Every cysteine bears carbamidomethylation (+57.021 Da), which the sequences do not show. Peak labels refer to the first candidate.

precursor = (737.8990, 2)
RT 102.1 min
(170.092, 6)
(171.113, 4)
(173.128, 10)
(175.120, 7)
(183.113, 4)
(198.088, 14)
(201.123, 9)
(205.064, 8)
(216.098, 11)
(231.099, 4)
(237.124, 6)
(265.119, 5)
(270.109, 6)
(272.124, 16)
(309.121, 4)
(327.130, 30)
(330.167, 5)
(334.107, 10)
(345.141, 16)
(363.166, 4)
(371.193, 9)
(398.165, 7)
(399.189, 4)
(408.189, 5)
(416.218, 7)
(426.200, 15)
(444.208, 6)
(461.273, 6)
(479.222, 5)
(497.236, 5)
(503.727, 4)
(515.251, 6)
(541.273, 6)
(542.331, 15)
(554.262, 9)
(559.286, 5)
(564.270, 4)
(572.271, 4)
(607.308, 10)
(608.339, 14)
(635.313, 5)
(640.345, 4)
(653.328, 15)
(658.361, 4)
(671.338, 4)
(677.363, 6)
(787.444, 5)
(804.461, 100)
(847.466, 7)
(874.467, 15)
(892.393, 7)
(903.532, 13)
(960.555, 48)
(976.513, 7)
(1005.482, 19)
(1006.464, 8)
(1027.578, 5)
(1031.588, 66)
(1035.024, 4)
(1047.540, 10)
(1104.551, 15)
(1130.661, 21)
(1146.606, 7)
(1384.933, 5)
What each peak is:
171.113,internal VA
173.128,internal TV-28
183.113,internal TV-18
198.088,b3-18
201.123,internal TV
216.098,b3
231.099,internal TE
327.130,b4-18
330.167,internal TEV
345.141,b4
363.166,internal FNT
416.218,a5
426.200,b5-18
444.208,b5
461.273,y4
497.236,b6-18
515.251,b6
554.262,b7-18
559.286,internal PVFNT
572.271,b7
608.339,y5
653.328,b8-18
658.361,internal PVFNTV
671.338,b8
787.444,y7-17
804.461,y7
903.532,y8
960.555,y9
1031.588,y10
1130.661,y11
Sequence: GGTEVAGVPVFNTVK
P(correct): 0.99
Also possible: none found
Mods: none
Molecular formula: C66H107N17O21
Theoretical neutral mass: 1473.7827 Da
Precursor mass error: +0.5 ppm
Share of listed intensity explained: 64%
Bond coverage: 8 of 14
Taxon: Aquifex aeolicus
Precursor neutral mass: 1473.783 Da
Order taken from the database: G1-T3, P9-V10, N12-K15

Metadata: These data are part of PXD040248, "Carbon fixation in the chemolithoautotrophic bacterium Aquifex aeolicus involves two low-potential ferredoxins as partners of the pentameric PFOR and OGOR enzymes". Material from Aquifex aeolicus was analysed. Experimental condition: strain: VF5; material: cells; medium: SME mineral medium with H2/CO2 and thiosulfate; time: late exponential phase; extract: soluble fraction. For digestion, trypsin was used. Instrument: Q Exactive; fragmentation: HCD.